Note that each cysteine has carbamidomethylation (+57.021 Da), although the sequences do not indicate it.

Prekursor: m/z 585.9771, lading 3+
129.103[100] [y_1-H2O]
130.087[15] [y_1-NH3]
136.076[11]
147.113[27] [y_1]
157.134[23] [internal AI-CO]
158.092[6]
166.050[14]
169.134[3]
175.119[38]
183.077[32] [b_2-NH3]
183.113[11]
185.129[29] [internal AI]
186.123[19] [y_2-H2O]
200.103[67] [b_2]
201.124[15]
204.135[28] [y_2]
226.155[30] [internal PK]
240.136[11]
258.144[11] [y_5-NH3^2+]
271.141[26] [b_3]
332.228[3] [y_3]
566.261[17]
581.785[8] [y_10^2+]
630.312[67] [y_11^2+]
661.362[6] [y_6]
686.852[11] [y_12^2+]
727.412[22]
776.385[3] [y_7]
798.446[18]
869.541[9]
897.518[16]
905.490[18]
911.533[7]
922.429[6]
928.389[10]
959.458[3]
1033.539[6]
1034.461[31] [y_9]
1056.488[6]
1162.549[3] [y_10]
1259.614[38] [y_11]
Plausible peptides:
#1 AQAILPKEEDEEAKGK, 0.99
PTMs: none
Error: +2.5 ppm
Precursor neutral mass: 1754.909 Da

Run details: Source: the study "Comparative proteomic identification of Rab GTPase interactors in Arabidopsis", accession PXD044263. In terms of species, the sample is from Arabidopsis thaliana. The sample: strain: Col-0; material: roots; treatment: naphthyl acetic acid; dose: 5 µM; time: 3 days after treatment (17 days growth); medium: 0.3x Murashige and Skoog, 1% sucrose, liquid; extract: anti-GFP co-immunoprecipitation of crosslinked microsomes. Enzymatic digestion was performed using trypsin. Note that the instrument was Q Exactive.